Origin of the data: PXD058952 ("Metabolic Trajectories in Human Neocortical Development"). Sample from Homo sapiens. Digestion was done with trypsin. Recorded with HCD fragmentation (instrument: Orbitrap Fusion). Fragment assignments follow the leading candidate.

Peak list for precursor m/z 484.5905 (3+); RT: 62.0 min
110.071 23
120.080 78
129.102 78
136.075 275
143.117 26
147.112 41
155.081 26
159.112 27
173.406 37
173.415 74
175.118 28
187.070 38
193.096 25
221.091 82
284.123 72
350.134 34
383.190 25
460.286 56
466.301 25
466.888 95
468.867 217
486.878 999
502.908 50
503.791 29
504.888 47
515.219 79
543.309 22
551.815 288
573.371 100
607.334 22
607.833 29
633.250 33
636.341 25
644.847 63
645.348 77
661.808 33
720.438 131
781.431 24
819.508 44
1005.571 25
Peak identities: y1 at 147.112, y4 at 460.286, y5 at 573.371, y6 at 720.438, y7 at 819.508, y9 at 1005.571, y10 2+ at 551.815, y12 2+ at 644.847, b2 at 221.091, b3 at 350.134, b6 at 633.250, y1-H2O at 129.102, y11-H2O 2+ at 607.334, a2 at 193.096, internal GEP at 284.123, internal PGEV at 383.190, imm F at 120.080, imm Y at 136.075, y11-H2O 2+ iso1 at 607.833, y12 2+ iso1 at 645.348
Likeliest peptide: YGEPGEVFINK(me)GK [very likely]
Calculated monoisotopic mass: 1450.7456 Da | Error: +2.8 ppm | Share of listed intensity explained: 45% | Cleavages seen: 9 of 12 | From protein: Splicing factor, proline- and glutamine-rich (SFPQ, P23246) | Residues: 320-332 | Species: Homo sapiens | Order not fixed by the main ion series: G5-E6, N10-G12